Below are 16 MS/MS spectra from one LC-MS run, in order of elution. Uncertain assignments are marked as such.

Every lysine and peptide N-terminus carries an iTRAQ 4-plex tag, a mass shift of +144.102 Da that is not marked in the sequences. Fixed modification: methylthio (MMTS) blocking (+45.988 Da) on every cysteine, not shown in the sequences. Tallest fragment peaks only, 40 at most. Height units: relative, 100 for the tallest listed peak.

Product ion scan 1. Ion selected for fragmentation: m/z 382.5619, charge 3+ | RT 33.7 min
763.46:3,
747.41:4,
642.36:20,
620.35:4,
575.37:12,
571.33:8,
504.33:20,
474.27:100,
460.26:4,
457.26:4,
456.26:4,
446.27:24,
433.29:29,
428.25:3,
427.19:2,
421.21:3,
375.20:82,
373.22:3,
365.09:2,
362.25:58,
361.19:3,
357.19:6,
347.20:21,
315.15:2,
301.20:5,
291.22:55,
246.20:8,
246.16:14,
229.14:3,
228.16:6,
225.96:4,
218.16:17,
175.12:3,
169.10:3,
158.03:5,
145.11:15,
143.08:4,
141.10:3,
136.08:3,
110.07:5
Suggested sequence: none found

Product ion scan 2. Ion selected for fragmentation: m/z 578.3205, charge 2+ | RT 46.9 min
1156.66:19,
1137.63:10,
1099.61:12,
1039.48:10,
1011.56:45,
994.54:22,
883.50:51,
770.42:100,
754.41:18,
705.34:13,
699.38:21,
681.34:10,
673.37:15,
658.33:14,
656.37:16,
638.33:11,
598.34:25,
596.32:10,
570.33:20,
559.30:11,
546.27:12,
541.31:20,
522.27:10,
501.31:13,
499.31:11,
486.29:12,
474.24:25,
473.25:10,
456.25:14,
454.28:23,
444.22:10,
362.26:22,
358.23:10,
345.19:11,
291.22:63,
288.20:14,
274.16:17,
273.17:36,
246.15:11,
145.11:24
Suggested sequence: QLPAGQELR
Estimated confidence: 0.35
Also possible: nothing close
Matched peaks: {"145.11": "whole tag", "273.17": "b1", "288.20": "y2", "673.37": "y6", "770.42": "y7", "883.50": "y8"}

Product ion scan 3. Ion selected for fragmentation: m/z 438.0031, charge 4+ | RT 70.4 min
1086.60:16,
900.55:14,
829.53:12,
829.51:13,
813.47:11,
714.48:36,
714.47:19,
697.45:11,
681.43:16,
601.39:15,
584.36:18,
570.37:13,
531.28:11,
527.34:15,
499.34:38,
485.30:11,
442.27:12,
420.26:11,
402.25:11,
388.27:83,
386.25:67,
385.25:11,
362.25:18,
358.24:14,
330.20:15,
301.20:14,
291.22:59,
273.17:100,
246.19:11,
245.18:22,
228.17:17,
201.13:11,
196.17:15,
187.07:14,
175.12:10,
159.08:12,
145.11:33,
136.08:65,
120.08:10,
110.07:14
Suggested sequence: no confident match

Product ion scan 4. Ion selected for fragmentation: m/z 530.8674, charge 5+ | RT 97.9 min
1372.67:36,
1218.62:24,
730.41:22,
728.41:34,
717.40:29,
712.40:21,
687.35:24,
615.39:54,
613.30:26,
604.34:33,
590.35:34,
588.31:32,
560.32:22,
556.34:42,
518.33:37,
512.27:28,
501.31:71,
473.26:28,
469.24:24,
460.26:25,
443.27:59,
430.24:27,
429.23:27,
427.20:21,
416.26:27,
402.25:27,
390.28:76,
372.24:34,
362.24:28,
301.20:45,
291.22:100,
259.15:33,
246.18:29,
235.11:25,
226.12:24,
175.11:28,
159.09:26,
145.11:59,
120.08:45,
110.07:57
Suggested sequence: no confident match

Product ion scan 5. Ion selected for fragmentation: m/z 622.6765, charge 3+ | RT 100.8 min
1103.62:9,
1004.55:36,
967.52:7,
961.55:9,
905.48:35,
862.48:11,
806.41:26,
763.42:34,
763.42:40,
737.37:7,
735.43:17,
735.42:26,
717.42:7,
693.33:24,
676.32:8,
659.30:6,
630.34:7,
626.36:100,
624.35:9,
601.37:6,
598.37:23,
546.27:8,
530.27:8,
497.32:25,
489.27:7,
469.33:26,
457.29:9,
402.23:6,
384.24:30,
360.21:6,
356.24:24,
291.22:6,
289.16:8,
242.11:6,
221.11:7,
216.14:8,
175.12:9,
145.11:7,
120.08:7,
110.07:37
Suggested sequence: none found

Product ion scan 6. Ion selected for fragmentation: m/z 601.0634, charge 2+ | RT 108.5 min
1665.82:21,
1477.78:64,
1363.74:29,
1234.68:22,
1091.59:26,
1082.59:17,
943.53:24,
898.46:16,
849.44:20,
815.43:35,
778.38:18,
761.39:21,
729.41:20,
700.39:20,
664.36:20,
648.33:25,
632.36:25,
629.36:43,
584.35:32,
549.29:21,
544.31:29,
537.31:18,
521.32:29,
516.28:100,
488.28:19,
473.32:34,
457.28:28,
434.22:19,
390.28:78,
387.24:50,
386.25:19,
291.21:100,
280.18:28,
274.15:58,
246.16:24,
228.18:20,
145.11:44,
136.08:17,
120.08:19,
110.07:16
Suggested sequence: unknown

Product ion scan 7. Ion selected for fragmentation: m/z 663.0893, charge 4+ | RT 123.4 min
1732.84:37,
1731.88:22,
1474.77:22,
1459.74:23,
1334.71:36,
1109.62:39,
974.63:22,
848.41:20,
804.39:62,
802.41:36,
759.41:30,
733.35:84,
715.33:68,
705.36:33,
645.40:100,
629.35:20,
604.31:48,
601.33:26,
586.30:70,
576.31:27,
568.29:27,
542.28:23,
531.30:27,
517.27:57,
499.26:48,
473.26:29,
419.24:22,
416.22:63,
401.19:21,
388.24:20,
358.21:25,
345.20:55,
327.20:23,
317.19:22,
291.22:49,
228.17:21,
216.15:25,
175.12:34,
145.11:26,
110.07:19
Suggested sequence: unidentified

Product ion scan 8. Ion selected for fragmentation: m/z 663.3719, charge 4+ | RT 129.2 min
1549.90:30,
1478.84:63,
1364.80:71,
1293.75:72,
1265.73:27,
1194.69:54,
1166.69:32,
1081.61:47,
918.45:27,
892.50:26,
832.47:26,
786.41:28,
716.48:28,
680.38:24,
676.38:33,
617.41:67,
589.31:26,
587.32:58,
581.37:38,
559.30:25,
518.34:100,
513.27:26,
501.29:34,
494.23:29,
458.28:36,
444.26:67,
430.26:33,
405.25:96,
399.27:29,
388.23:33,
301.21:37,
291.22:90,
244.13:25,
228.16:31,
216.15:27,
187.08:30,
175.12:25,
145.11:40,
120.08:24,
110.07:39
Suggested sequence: unidentified

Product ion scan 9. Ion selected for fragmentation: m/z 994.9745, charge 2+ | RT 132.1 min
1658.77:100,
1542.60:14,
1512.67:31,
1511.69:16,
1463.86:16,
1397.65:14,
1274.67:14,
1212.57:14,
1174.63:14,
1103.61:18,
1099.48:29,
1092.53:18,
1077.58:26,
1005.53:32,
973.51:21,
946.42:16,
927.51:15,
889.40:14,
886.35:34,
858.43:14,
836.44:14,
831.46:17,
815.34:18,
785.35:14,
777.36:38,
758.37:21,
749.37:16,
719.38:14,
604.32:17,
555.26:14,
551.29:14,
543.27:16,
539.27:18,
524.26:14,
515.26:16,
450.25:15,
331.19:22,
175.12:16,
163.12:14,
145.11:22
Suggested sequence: WFGGGQLNVAYNCVDR
Estimated confidence: 0.90
Also possible: nothing close
Calculated mass: 1987.9155 Da
Share of listed intensity explained: 30%
Backbone bonds with an ion: 7 of 15
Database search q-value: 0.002
Matched peaks: {"145.11": "whole tag", "175.12": "y1", "331.19": "b1", "1099.48": "y9", "1174.63": "b10", "1212.57": "y10", "1397.65": "y12", "1511.69": "y14", "1658.77": "y15"}

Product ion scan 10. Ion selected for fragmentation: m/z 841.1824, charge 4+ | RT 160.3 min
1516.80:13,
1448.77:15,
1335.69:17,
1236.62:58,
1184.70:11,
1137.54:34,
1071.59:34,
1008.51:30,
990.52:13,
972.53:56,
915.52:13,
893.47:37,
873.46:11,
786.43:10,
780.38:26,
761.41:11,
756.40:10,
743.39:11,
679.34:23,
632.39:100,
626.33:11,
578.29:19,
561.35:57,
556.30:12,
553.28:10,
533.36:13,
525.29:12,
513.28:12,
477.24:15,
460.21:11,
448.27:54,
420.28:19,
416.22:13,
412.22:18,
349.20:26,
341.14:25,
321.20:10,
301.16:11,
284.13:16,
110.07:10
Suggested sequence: none found
Seems to contain ions of: GFVLAPGEGVLVVEDITTTGGSTR/3 at m/z 840.46, with b3 448.27, b4 561.35, y6 578.29, b5 632.39, y7 679.34, y8 780.38, y9 893.47, b9 972.53, b10 1071.59, y11 1137.54

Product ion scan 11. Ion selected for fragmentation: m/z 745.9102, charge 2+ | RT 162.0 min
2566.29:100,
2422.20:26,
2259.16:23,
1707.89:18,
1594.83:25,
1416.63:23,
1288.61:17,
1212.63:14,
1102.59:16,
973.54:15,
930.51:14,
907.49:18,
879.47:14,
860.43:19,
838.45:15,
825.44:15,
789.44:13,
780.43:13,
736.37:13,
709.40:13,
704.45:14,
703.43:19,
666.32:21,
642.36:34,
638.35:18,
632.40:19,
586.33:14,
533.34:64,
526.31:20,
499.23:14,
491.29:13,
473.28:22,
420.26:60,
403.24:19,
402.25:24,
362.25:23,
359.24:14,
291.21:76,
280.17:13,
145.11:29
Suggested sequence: unidentified

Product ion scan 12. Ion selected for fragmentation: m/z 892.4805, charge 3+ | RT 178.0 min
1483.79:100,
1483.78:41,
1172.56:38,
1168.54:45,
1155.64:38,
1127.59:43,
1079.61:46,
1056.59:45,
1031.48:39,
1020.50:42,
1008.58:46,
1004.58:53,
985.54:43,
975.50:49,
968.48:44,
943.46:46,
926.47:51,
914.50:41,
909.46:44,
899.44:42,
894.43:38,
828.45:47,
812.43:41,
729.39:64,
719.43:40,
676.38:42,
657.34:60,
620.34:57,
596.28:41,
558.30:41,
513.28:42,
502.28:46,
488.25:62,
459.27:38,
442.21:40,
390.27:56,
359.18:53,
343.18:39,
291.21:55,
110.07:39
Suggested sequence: LDDVREALQELGLAGMTVTEVK
Estimated confidence: 0.45
Also possible: nothing close
Matched peaks: {"291.21": "y1", "488.25": "b3", "657.34": "b10²⁺", "719.43": "y5", "926.47": "b7-NH3", "1056.59": "b8", "1079.61": "y9", "1483.79": "b12"}

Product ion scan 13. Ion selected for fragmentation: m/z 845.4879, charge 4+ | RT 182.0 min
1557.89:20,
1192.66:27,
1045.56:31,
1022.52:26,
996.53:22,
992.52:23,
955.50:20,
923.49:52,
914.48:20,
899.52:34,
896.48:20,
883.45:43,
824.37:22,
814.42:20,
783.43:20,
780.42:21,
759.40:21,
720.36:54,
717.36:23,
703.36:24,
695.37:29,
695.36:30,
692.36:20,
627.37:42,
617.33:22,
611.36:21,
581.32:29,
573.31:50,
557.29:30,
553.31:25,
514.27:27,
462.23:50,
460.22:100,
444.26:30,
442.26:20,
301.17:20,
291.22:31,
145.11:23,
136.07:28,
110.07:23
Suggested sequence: AEDIFYIGDLVQKSEQELLKAPNLGR
Estimated confidence: 0.60
Also possible: nothing close
Matched peaks: {"136.07": "imm. Y", "145.11": "whole tag", "460.22": "b3", "573.31": "b4", "627.37": "y6", "720.36": "b5", "883.45": "b6", "996.53": "b7"}

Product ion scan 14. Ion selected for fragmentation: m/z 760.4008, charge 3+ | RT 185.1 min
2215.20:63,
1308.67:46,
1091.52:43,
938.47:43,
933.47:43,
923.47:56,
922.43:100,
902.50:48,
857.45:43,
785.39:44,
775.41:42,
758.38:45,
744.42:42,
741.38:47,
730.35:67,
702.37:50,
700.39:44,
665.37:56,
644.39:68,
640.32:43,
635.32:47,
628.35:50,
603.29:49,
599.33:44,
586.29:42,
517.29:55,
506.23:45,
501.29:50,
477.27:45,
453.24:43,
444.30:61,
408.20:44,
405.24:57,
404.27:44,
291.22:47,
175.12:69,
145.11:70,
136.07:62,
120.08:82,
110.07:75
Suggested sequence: no reliable match

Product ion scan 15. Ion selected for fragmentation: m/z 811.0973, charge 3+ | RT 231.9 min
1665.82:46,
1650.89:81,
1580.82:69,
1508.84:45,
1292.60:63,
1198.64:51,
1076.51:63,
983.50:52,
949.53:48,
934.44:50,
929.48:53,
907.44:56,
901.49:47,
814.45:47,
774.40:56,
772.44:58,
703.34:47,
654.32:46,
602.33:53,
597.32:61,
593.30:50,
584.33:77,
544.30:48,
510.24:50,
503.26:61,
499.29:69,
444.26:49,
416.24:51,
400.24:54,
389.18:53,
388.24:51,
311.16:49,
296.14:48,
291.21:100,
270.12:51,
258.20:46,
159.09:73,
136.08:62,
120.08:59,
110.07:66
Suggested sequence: no reliable match

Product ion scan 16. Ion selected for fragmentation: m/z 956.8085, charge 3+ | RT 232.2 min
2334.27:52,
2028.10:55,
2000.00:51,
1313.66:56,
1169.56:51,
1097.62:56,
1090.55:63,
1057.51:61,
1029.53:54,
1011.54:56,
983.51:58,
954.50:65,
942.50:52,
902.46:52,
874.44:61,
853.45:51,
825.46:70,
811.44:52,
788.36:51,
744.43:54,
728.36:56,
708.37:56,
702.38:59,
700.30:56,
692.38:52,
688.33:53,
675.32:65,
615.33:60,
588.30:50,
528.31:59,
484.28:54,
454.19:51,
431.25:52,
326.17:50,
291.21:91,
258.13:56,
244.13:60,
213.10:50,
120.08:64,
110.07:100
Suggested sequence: unassigned

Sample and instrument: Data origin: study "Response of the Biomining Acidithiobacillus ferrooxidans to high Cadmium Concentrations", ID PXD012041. Organism of origin: Acidithiobacillus ferrooxidans ATCC 53993. Conditions of this sample: strain: ATCC 53993; material: cells; itraq mix: control (114), adapted to 100 mM CdSO4 (115), 60 min shock in 75 mM CdSO4 (116). Digestion enzyme: trypsin. Source instrument: TripleTOF 5600.